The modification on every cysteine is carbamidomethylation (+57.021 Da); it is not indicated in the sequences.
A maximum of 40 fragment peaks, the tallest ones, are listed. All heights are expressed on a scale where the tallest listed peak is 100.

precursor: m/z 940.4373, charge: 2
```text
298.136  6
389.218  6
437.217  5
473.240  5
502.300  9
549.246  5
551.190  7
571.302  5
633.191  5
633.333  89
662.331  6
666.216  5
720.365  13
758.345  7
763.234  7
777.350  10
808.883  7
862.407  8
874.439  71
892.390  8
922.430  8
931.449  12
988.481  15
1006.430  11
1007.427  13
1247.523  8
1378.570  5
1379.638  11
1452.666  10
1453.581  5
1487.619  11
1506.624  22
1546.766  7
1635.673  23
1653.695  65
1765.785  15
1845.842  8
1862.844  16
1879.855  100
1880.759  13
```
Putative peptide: IIFQCDDNPGSPVFDR 99%
Mods: only the fixed ones
Mass error: +1.6 ppm
Cleavages seen: 10 of 15
Observed mass: 1878.860 Da
Ion assignments:
  437.22 y3
  633.33 y5
  720.37 y6
  874.44 y8
  988.48 y9
  1378.57 y12
  1506.62 y13
  1653.70 y14
  502.30 b4
  662.33 b5
  777.35 b6
  892.39 b7
  1006.43 b8
  1247.52 b11
  1635.67 y14-H2O
  1879.86 precursor
  389.22 internal IFQ
  549.25 internal IFQC
  551.19 internal FQCD
  1007.43 b8 isotope

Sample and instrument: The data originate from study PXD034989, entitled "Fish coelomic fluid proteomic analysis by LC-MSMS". The proteins underwent trypsin digestion. The spectra were recorded on timsTOF Pro.